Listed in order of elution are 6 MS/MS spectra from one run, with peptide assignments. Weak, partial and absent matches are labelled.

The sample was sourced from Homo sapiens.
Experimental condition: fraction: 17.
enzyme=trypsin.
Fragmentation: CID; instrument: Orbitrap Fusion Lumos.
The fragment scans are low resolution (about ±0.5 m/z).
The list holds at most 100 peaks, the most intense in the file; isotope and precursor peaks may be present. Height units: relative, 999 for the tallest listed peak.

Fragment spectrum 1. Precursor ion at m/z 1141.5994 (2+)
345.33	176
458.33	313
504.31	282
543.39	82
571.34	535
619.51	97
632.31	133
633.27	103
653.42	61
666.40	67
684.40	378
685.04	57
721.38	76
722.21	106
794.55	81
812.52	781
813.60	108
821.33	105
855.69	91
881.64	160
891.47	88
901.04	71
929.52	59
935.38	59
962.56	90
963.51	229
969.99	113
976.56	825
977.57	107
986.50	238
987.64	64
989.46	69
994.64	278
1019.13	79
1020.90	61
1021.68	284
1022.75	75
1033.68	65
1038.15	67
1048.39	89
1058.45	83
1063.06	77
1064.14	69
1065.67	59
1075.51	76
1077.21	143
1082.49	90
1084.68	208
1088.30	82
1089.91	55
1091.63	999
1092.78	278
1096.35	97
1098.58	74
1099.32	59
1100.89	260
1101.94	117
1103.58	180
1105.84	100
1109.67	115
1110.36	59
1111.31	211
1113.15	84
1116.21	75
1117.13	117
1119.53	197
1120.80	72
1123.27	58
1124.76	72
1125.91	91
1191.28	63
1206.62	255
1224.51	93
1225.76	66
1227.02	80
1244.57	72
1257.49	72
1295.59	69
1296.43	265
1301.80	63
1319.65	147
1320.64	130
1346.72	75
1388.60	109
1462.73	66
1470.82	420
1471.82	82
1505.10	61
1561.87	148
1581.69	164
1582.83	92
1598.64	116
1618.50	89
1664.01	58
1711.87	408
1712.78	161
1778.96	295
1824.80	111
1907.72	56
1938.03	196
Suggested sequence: [+229.1629]-DLILQC[+47.9847]LDDK[+229.1629]DESIR
ID confidence: 0.90
Next best: none close
Precursor neutral mass: 2281.184 Da
Peak identities: y7 1091.63 | y6 976.56 | b5 812.52 | b3 571.34 | y10 1470.82 | y12 1711.87 | b4 684.40 | b2 458.33 | b11 1778.96 | y4 504.31 | y7+i 1092.78 | y8 1206.62 | b6 963.51 | y14 1938.03 | b1 345.33 | y12+i 1712.78 | y9 1319.65 | y9+i 1320.64 | y11 1598.64 | y14^2 969.99 | y13 1824.80 | b5+i 813.60 | y6+i 977.57 | a3 543.39 | y10+i 1471.82 | b5-H2O 794.55 | b4-H2O 666.40 | y9-H2O 1301.80 | b10 1664.01

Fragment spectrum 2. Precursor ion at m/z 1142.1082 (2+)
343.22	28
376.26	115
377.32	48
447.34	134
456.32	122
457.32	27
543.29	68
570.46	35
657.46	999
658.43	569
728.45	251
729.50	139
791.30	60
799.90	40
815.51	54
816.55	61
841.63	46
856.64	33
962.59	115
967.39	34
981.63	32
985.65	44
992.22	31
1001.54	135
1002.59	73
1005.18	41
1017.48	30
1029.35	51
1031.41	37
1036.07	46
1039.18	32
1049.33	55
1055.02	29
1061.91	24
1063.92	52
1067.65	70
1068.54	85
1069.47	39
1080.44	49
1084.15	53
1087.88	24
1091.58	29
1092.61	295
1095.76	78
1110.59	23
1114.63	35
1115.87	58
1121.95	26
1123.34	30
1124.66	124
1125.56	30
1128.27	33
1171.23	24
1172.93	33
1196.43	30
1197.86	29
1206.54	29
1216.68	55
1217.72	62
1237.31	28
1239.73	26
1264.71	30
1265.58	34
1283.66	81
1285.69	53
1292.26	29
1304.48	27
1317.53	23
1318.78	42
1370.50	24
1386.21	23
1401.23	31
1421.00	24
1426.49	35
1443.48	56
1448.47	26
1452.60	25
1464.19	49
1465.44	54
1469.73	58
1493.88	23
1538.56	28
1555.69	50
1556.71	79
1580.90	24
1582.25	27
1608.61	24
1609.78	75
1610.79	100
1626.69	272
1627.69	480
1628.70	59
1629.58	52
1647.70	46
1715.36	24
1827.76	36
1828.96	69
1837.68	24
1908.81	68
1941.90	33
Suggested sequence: [+229.1629]-IISNASC[+47.9847]TTNC[+57.0215]LAPLAK[+229.1629]
ID confidence: 0.30
Next best: none close
Precursor neutral mass: 2282.202 Da
Peak identities: y4 657.46 | y4+i 658.43 | y13 or b13 1626.69 | b5 or y5 728.45 | y7 1001.54 | y2 447.34 | b2 456.32 | y1 376.26 | y7+i 1002.59 | b8 1067.65 | y9 1216.68 | b6 815.51 | y6 841.63 | b10-NH3 1265.58 | b1 343.22 | b2+i 457.32

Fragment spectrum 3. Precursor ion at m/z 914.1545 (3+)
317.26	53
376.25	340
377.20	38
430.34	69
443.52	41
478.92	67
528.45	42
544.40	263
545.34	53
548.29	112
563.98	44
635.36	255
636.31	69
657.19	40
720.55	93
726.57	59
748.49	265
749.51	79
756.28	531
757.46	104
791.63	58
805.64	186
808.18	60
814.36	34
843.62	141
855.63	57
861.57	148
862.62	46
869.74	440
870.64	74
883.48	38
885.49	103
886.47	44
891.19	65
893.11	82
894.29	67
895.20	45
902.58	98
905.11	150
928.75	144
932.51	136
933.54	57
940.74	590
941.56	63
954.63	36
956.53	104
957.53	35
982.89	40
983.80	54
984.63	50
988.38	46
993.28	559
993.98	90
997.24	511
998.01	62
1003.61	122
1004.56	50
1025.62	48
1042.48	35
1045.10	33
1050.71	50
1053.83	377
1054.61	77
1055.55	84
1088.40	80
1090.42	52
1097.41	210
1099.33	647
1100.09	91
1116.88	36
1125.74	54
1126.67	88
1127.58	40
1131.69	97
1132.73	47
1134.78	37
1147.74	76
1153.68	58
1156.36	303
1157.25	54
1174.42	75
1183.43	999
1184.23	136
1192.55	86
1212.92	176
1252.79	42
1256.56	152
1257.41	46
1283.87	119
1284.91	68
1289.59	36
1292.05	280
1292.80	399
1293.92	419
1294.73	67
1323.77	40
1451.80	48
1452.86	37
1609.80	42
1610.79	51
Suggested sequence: none found
Precursor neutral mass: 2739.442 Da

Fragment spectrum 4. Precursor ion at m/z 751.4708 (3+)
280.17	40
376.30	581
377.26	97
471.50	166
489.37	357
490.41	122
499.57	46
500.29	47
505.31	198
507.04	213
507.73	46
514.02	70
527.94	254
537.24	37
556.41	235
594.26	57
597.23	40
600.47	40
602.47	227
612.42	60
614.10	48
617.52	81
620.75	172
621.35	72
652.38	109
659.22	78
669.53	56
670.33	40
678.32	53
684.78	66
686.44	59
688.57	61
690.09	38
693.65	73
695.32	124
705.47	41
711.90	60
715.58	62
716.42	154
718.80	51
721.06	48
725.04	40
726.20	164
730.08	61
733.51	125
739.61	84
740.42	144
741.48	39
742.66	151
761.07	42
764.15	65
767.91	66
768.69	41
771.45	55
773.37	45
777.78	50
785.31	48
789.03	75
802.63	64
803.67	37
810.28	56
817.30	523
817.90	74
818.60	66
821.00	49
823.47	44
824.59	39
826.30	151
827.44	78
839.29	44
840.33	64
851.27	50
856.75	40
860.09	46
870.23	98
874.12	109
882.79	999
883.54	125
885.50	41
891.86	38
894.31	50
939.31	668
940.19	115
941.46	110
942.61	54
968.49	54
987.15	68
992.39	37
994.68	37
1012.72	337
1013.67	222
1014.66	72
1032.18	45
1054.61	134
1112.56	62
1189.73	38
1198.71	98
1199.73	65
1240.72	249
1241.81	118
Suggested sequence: [+229.1629]-VAVLGASGGIGQ[+0.9840]PLSLLLK[+229.1629]
ID confidence: 0.95
Next best: none close
Precursor neutral mass: 2251.391 Da
Peak identities: b17^2 882.79 | b18^2 939.31 | y1 376.30 | b16-H2O^2 817.30 | y2 489.37 | y7 1012.72 | b10^2 527.94 | b12 1240.72 | b11^2 556.41 | y3 602.47 | y7+i 1013.67 | y7^2 507.04 | b12^2 620.75 | b14^2 726.20 | b16^2 826.30 | b6 740.42 | b10 1054.61 | y2+i 490.41 | b12+i 1241.81 | b9 941.46 | y9 1198.71 | y1+i 377.26 | y9+i 1199.73 | y5 802.63 | y4 715.58 | b4 612.42 | b9+i 942.61 | y15^2 821.00 | b6+i 741.48 | y5+i 803.67 | y7-H2O 994.68

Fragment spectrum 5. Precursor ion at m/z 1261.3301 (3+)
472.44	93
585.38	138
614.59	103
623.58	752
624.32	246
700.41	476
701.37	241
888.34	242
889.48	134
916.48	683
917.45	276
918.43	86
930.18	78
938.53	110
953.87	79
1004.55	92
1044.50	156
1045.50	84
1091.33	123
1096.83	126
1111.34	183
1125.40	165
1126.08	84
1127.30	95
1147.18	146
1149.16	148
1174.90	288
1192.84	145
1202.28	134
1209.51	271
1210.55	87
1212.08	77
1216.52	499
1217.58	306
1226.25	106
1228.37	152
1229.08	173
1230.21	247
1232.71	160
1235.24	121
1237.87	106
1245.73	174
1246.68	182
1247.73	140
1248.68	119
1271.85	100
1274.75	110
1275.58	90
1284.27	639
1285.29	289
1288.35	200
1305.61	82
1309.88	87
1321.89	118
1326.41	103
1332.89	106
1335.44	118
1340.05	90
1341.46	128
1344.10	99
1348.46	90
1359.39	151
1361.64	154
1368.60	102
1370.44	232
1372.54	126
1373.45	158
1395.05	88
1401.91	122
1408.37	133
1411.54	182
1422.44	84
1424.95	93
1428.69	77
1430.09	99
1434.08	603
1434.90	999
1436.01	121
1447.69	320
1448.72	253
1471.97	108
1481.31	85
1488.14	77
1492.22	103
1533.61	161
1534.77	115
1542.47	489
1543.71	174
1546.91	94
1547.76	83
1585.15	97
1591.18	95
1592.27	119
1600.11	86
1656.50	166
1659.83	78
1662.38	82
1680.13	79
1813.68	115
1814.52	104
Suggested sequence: [+229.1629]-EIIDTN[+0.9840]GAGDAFVGGFLSQLVSDK[+229.1629]PLTEC[+57.0215]IR
ID confidence: 0.75
Next best: none close
Precursor neutral mass: 3780.968 Da
Peak identities: b12 1434.90 | y8^2 623.58 | b6 916.48 | y25^2 1434.08 | b10 1216.52 | b4 700.41 | y10 1447.69 | b10+i 1217.58 | y19^2 1174.90 | b6+i 917.45 | y10+i 1448.72 | y7 888.34 | b4+i 701.37 | y8 1245.73 | y18^2 1125.40 | b13 1533.61 | b8 1044.50 | b3 585.38 | y7+i 889.48 | y22^2 1341.46 | y17^2 1096.83 | b12+i 1436.01 | b13+i 1534.77 | y11 1546.91 | b2 472.44 | b8+i 1045.50 | y11+i 1547.76 | y12 1659.83 | b25-NH3^2 1488.14 | b22^2 1212.08

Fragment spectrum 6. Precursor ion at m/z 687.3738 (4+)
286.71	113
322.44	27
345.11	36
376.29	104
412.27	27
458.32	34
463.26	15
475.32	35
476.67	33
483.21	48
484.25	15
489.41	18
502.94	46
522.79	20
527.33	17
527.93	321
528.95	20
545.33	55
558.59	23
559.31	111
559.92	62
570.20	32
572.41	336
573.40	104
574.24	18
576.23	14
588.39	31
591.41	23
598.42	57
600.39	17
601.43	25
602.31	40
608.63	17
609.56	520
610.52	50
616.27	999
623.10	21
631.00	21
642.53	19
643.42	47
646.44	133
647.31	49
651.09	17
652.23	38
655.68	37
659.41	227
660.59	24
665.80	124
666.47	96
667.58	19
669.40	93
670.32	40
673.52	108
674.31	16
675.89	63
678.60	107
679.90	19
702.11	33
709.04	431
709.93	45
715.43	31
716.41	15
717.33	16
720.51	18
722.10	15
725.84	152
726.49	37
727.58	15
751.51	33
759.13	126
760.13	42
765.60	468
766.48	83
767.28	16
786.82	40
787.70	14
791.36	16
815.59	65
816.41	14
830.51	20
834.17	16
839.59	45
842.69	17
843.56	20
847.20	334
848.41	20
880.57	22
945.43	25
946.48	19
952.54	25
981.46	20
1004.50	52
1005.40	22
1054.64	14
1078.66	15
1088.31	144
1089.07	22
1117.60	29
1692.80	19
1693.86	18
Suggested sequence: [+229.1629]-DGTVLC[+57.0215]ELIN[+0.9840]ALYPEGQAPVK[+229.1629]
ID confidence: 0.95
Next best: none close
Precursor neutral mass: 2745.466 Da
Peak identities: b9^2 616.27 | y9^2 609.56 | b12^2 765.60 | b11^2 709.04 | y3 572.41 | b13^2 847.20 | y8^2 527.93 | b18^2 1088.31 | y12^2 759.13 | y10^2 665.80 | y3^2 286.71 | b8^2 559.31 | b10^2 673.52 | y1 376.29 | y3+i 573.40 | y13^2 815.59 | b7 1004.50 | y4 643.42 | b4 602.31 | b1 345.11 | y2-NH3 458.32 | b5 715.43 | b8 1117.60 | y4^2 322.44 | b7+i 1005.40 | b5+i 716.41